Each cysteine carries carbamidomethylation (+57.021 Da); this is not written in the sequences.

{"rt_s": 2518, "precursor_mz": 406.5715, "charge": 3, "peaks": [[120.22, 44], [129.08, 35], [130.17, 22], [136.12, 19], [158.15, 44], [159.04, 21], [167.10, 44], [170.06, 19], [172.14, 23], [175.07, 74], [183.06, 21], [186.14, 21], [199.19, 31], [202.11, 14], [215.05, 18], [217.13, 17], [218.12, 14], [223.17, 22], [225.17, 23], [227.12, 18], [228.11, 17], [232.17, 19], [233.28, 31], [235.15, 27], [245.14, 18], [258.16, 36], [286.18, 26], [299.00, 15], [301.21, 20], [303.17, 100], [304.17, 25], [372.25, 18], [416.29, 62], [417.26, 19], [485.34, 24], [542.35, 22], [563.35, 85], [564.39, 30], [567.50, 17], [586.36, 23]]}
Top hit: GKGEAVLFIAGR 99%
Molecular formula: C55H92N16O15
Labelled peaks:
y3 303.17
y5 563.35
y1 175.07
y4 416.29
imm F 120.22
a2 158.15
y5 M+1 564.39
y3-17 286.18
b3-18 225.17
b6 542.35
b2 186.14
y2 232.17
y4 M+1 417.26
b4 372.25

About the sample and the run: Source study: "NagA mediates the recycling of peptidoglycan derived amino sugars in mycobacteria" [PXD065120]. The specimen is from Mycolicibacterium smegmatis. Protease: trypsin. Spectra from Orbitrap Fusion. Fragment m/z values are accurate only to about 0.5.